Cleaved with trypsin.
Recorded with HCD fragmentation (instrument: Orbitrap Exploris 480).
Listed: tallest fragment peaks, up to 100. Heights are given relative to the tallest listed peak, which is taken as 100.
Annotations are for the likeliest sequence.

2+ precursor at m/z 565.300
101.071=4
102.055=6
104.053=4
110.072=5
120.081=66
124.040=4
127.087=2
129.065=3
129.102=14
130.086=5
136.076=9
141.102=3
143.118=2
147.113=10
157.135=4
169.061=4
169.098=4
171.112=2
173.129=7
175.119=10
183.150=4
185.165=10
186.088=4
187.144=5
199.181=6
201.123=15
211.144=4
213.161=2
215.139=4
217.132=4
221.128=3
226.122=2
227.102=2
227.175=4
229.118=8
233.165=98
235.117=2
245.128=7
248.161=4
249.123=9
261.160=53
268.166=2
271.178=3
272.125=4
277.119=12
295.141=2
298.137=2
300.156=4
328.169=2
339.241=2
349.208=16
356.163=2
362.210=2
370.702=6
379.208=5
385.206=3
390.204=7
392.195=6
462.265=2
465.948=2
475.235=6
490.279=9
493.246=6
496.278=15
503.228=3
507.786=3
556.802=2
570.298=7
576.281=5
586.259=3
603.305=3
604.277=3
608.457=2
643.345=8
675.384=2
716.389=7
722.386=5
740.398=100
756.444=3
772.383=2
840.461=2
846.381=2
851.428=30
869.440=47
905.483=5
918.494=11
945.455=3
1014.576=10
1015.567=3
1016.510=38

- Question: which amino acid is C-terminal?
  Lysine, symbol K.

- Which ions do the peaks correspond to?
    147.11 y1
  248.16 y2
  349.21 y3
  496.28 y4
  643.35 y5
  740.40 y6
  370.70 y6(2+)
  869.44 y7
  1016.51 y8
  261.16 b2
  390.20 b3
  129.10 y1-18
  130.09 y1-17
  722.39 y6-18
  851.43 y7-18
  233.17 a2
  362.21 a3
  217.13 int(PF-28)
  221.13 int(FT-28)
  227.10 int(EP)
  245.13 int(PF)
  249.12 int(FT)
  277.12 int(FE)
  392.20 int(PFF)
  493.25 int(PFFT)
  102.06 immonium E
  120.08 immonium F

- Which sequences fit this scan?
  IFEPFFTTK, probability 98%

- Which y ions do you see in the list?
  y1, y2, y3, y4, y5, y6, y7 and y8.

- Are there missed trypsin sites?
  No site was missed.

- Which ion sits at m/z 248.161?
  The peak at m/z 248.161 comes from y2, that is, the last 2 residues (TK), charge 1+.

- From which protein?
  histidine kinase (RL2640, Q1MFZ5, Rhizobium johnstonii), residues 658 to 666; number of other genes with the same peptide: 21.